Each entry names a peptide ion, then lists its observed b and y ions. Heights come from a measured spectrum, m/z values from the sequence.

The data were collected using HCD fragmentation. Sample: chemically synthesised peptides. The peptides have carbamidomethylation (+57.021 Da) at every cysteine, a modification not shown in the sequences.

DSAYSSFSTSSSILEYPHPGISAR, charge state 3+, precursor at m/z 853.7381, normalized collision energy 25
175.119=3 (y1+)
203.066=7 (b2+)
274.103=33 (b3+)
333.188=5 (y3+)
369.206=3 (y7++)
417.733=7 (y8++)
437.167=20 (b4+)
499.264=7 (y9++)
524.199=10 (b5+)
563.786=4 (y10++)
600.346=34 (y6+)
611.231=4 (b6+)
620.328=8 (y11++)
676.870=2 (y12++)
720.386=9 (y13++)
737.405=4 (y7+)
758.299=4 (b7+)
763.902=11 (y14++)
807.418=28 (y15++)
834.458=35 (y8+)
845.331=2 (b8+)
857.942=26 (y16++)
901.458=72 (y17++)
974.992=60 (y18++)
997.521=17 (y9+)
1018.508=65 (y19++)
1062.024=100 (y20++)
1126.564=17 (y10+)
1143.556=31 (y21++)
1179.074=5 (y22++)
1239.648=15 (y11+)
1352.732=2 (y12+)
1439.764=3 (y13+)
1613.828=2 (y15+)

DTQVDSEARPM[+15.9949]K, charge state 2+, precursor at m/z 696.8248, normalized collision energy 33
147.113=4 (y1+)
217.082=23 (b2+)
294.148=3 (y2+)
345.140=57 (b3+)
391.201=21 (y3+)
417.711=5 (y7++)
444.209=20 (b4+)
475.224=3 (y8++)
524.758=10 (y9++)
547.302=9 (y4+)
559.236=7 (b5+)
588.788=24 (y10++)
618.339=28 (y5+)
639.311=15 (y11++)
646.268=2 (b6+)
747.382=13 (y6+)
834.414=40 (y7+)
949.441=100 (y8+)
1002.449=14 (b9+)
1048.509=53 (y9+)
1176.568=5 (y10+)

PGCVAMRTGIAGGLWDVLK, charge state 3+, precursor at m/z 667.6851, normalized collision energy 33
147.113=59 (y1+)
155.081=36 (b2+)
260.197=54 (y2+)
315.112=59 (b3+)
359.265=29 (y3+)
386.683=4 (b7++)
414.181=11 (b4+)
465.718=17 (b9++)
474.292=12 (y4+)
485.218=4 (b5+)
522.260=14 (b10++)
557.778=12 (b11++)
614.800=13 (b13++)
660.372=16 (y5+)
671.342=19 (b14++)
693.399=4 (y13++)
758.919=21 (y14++)
794.437=72 (y15++)
821.895=49 (b16++)
830.477=10 (y7+)
843.972=33 (y16++)
871.429=9 (b17++)
887.499=28 (y8+)
923.987=32 (y17++)
930.428=18 (b9+)
952.498=100 (y18++)
958.536=23 (y9+)
1043.512=15 (b10+)
1114.550=9 (b11+)
1228.593=5 (b13+)
1341.677=4 (b14+)

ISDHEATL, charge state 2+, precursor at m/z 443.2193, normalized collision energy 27
132.102=85 (y1+)
201.123=10 (b2+)
233.150=41 (y2+)
291.630=1 (b5++)
304.187=1 (y3+)
327.148=6 (b6++)
377.672=13 (b7++)
433.229=1 (y4+)
453.209=5 (b4+)
570.288=6 (y5+)
582.252=25 (b5+)
653.289=71 (b6+)
685.315=14 (y6+)
754.337=100 (b7+)
772.347=80 (y7+)

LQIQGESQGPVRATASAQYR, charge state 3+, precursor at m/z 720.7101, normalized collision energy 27
242.150=72 (b2+)
355.234=11 (b3+)
398.701=4 (y7++)
638.841=7 (y12++)
695.347=3 (y6+)
702.871=3 (y13++)
746.387=13 (y14++)
796.395=10 (y7+)
810.908=5 (y15++)
839.419=69 (y16++)
867.432=7 (y8+)
903.448=62 (y17++)
959.990=100 (y18++)
1038.521=5 (b10+)

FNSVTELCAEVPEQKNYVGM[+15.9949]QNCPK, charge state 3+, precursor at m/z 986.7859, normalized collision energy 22
262.119=13 (b2+)
349.151=6 (b3+)
448.219=3 (b4+)
791.393=4 (b7+)
850.355=11 (y7+)
854.893=73 (y14++)
904.427=30 (y15++)
968.948=25 (y16++)
1004.467=24 (y17++)
1005.467=11 (b17++)
1084.482=53 (y18++)
1141.024=45 (y19++)
1151.504=4 (b10+)
1205.545=35 (y20++)
1250.572=4 (b11+)
1256.069=100 (y21++)
1305.604=15 (y22++)
1349.120=38 (y23++)

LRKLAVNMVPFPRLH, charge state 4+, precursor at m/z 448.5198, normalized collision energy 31
156.077=33 (y1+)
256.150=1 (y6+++)
256.189=3 (b4++)
261.661=10 (y4++)
265.845=1 (b7+++)
269.161=3 (y2+)
270.192=4 (b2+)
291.708=3 (b5++)
335.195=2 (y5++)
341.242=7 (b6++)
374.899=1 (b10+++)
383.722=47 (y6++)
398.264=18 (b7++)
403.890=1 (y10+++)
425.262=4 (y3+)
433.256=8 (y7++)
456.272=3 (b12+++)
463.784=39 (b8++)
508.306=1 (b13+++)
511.371=6 (b4+)
513.318=27 (b9++)
522.315=100 (y4+)
546.001=1 (b14+++)
555.797=1 (y9++)
561.844=2 (b10++)
582.409=16 (b5+)
635.379=1 (b11++)
669.383=12 (y5+)
681.477=7 (b6+)
766.436=74 (y6+)
795.520=3 (b7+)
865.504=4 (y7+)
926.560=2 (b8+)
996.545=1 (y8+)
1025.629=1 (b9+)

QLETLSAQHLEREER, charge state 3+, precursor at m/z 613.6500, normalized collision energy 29
175.119=13 (y1+)
242.150=7 (b2+)
304.162=2 (y2+)
371.193=4 (b3+)
484.749=5 (y7++)
548.778=6 (y8++)
584.297=24 (y9++)
589.305=2 (y4+)
627.813=96 (y10++)
684.355=48 (y11++)
734.879=68 (y12++)
799.400=100 (y13++)
855.942=14 (y14++)
968.491=2 (y7+)